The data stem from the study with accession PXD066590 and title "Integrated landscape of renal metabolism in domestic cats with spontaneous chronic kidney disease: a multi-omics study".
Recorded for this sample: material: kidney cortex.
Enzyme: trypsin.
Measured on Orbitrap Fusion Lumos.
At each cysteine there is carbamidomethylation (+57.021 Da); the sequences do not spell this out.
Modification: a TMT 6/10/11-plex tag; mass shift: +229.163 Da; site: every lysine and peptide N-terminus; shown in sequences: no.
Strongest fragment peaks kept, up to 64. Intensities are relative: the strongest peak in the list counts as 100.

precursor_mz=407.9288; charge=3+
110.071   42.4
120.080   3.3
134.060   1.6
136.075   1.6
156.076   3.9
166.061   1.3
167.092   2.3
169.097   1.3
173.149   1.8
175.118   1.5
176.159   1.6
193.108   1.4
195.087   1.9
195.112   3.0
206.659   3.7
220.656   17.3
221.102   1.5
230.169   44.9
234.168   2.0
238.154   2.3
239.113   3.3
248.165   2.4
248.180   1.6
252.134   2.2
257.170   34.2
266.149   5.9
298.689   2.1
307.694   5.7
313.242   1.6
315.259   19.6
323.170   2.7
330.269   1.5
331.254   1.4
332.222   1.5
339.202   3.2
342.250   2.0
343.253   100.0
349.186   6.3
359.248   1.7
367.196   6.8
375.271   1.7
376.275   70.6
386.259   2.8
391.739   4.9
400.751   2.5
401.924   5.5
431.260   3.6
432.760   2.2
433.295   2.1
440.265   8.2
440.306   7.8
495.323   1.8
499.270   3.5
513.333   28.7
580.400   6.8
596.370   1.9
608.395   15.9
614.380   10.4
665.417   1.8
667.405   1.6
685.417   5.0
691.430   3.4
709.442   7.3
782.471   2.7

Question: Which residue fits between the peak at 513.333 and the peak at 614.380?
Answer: A residue mass of 101.048, that of threonine (T), matches the observed gap of 101.047.

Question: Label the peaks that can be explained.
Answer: H immonium at 110.071; int(PA) at 169.097; int(PP) at 195.112; int(TH-H2O) at 221.102; cleaved tag at 230.169; int(TH) at 239.113; y2++ at 257.170; int(PPA) at 266.149; y3-H2O++ at 298.689; y3++ at 307.694; a1+ at 315.259; b1+ at 343.253; y1-NH3+ at 359.248; int(PPAT) at 367.196; y1+ at 376.275; y5++ at 391.739; precursor-H2O+++ at 401.924; y6-H2O++ at 431.260; y6++ at 440.265; b2+ at 440.306; y2-H2O+ at 495.323; y2+ at 513.333; a4+ at 580.400; y3-H2O+ at 596.370; b4+ at 608.395; y3+ at 614.380; y4-H2O+ at 667.405; y4+ at 685.417; b5-H2O+ at 691.430; b5+ at 709.442; y5+ at 782.471

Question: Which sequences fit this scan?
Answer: IPPATHK, confident

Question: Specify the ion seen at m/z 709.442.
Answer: The m/z 709.442 peak is b5+, meaning the first 5 residues (IPPAT), charge 1+.